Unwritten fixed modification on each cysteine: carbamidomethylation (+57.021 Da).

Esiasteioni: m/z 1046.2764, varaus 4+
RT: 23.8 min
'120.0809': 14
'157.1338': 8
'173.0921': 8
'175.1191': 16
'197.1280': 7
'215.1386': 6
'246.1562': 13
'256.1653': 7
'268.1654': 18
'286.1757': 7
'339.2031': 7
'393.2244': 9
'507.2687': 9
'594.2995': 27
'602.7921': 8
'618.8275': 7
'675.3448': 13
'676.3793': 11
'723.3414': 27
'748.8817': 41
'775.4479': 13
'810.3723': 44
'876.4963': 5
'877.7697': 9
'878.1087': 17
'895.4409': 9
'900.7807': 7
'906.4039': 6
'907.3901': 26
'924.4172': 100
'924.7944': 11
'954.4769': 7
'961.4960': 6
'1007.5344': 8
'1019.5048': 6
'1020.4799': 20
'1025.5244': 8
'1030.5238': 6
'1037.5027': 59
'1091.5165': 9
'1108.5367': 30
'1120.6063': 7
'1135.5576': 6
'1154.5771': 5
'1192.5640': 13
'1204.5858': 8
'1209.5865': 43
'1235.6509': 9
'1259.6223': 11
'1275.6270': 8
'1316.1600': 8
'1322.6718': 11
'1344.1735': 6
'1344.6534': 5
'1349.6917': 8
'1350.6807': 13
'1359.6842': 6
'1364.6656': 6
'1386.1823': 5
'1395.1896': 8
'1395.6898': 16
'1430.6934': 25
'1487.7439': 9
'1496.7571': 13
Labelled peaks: y_1 (175.12); y_2 (246.16); y_3 (393.22); y_4 (507.27); y_5 (594.30); y_6 (723.34); y_7 (810.37); y_8 (924.42); y_9 (1037.50); y_10 (1108.54); y_11 (1209.59); y_12 (1322.67); b_3 (256.17); b_7 (676.38); b_8 (775.45); b_9 (876.50); b_10 (1007.53); b_12 (1235.65); b_13 (1349.69); b_13++ (675.34); b_14 (1496.76); b_14++ (748.88); b_18++ (961.50); b_23++ (1259.62); b_24++ (1316.16); b_24+++ (877.77); b_25++ (1359.68); b_26++ (1395.19); b_29+++ (1025.52); y_8-H2O (906.40); y_8-NH3 (907.39); y_9-NH3 (1020.48); y_10-NH3 (1091.52); y_11-NH3 (1192.56); b_25-H2O++ (1350.68); b_26-H2O++ (1386.18); internal-TA (173.09); internal-IT-H2O (197.13); internal-IT (215.14); internal-AIT-H2O (268.17); internal-AIT (286.18); Imm-F (120.08); b_24+++ isotope (878.11); b_26++ isotope (1395.69)
Candidate: AALPSHVVTMLDNFPTNLHPM[+15.9949]SQLSAAITALNSESNFAR
Match confidence: near certain
Not ruled out: none in contention
Theoretical neutral mass: 4181.0674 Da; Error: +2.2 ppm; Protein's organism: Mus musculus

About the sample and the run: The sample was taken from Mus musculus. The study looked for proteins secreted by brown adipocytes that could drive browning of white fat. Serum-free conditioned medium from differentiated immortalized mouse brown adipocytes was concentrated and profiled by gel-based LC-MS/MS proteomics to catalogue secreted proteins. Sample conditions: strain: immortalized brown preadipocytes; material: conditioned medium of differentiated brown adipocytes; medium: serum-free medium, 24 h; extract: 3-kDa concentrated secreted proteins, in-gel tryptic digest. enzyme=trypsin. Spectrometer: Q Exactive.